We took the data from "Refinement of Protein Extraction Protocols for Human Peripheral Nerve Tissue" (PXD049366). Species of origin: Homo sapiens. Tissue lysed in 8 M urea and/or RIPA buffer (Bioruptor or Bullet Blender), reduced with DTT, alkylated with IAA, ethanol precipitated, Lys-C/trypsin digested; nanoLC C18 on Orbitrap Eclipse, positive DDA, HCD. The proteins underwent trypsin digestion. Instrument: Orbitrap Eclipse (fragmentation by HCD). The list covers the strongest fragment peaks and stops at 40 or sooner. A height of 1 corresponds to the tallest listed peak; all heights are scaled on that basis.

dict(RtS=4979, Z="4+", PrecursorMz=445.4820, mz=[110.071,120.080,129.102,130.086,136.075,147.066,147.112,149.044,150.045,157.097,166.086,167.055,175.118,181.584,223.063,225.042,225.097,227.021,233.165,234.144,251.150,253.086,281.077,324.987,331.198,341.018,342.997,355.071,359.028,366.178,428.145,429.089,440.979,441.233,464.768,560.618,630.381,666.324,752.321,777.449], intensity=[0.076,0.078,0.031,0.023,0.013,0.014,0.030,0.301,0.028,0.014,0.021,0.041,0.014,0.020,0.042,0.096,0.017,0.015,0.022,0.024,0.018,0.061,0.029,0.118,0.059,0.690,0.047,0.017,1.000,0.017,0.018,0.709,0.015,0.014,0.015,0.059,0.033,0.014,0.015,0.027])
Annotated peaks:
110.071: imm. H
120.080: imm. F
129.102: y1-18
130.086: y1-17
147.112: y1
157.097: y3-18^2
234.144: y2
331.198: y3
440.979: parent-18^4
441.233: parent-18^4 isotope
464.768: y8^2
560.618: y15^3
666.324: b12-18^2
752.321: b7
Assignment: VDHLDGDVFHLTVPSK [fairly confident, 90%]
Elemental formula: C80H123N21O25
Theoretical neutral mass: 1777.8999 Da
Matched intensity: 12%
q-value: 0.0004
Neutral mass: 1777.899 Da
Residues whose order the peaks leave open: D2-D7, F9-V13